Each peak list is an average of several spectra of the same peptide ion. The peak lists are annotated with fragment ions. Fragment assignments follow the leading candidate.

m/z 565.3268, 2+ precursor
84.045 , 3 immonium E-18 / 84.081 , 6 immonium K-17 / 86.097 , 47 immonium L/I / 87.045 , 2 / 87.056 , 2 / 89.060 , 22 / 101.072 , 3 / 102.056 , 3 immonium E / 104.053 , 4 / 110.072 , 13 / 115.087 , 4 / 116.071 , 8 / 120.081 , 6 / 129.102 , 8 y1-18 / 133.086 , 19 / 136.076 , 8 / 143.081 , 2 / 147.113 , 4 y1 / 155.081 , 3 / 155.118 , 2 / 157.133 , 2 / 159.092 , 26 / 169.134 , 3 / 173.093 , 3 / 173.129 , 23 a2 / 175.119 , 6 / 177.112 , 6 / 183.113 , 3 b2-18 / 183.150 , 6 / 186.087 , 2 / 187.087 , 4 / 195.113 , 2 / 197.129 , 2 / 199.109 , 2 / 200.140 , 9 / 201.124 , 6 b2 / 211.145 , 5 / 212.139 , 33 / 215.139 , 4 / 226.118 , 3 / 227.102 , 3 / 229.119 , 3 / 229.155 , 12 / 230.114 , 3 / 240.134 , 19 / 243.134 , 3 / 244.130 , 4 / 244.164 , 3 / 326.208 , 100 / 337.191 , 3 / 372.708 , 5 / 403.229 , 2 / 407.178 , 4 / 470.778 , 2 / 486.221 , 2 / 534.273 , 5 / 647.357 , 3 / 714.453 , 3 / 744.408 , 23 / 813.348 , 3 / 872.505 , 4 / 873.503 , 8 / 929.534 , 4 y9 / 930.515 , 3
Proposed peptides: {"SIDEAVAIALK": 0.60, "something unlisted": 0.40}

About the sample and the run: Sampled organism(s): Escherichia coli. Fragmentation mode: HCD.